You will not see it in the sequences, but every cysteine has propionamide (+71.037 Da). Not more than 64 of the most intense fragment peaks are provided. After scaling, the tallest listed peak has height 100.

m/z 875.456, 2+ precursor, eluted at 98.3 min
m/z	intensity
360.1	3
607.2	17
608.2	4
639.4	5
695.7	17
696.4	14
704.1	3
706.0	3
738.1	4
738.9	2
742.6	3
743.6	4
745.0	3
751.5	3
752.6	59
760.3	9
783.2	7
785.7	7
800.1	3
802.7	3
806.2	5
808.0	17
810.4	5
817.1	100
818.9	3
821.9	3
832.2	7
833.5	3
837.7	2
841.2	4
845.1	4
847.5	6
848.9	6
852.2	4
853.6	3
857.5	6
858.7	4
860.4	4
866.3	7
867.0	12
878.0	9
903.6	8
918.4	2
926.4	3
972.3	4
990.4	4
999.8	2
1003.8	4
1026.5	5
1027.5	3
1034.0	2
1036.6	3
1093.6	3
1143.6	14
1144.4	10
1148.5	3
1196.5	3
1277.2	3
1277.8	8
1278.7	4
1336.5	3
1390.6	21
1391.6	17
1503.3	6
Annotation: 360.1 [y3], 607.2 [b6], 608.2 [b6 13C], 695.7 [b15^2], 752.6 [b16^2], 760.3 [y7], 808.0 [b17-H2O^2], 817.1 [b17^2], 847.5 [y8], 903.6 [b10], 918.4 [y9], 990.4 [b11], 1143.6 [y12], 1148.5 [b13], 1390.6 [b15], 1391.6 [b15 13C]
Proposed sequence: AIGHLDPGAASSAEILEV
Certainty: 99%
Elemental formula: C76H124N20O27
Bonds covered: 8 of 17
Protein: phosphoenolpyruvate--glycerone phosphotransferase (dhaL, A0A4V1GM94)
Species: Eubacterium maltosivorans
Peptide ends: one end was not made by the enzyme
Residues the ladder does not order: A1-D6, P7-A9, S12-A13, E14-I15

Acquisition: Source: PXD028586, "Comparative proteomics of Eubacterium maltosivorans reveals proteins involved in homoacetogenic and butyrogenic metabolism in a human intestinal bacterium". Sample: Eubacterium maltosivorans. Eubacterium maltosivorans, a human intestinal acetogen, was grown on lactate plus acetate, on H2/CO2, or on glucose to find proteins involved in lactate use and in the Wood-Ljungdahl pathway. Cell proteomes from each growth condition (three biological replicates each) were compared. Sample conditions: material: cells; time: late exponential phase. Cleaved with trypsin. Instrument: LTQ Orbitrap, CID. Fragment m/z values are accurate only to about 0.5.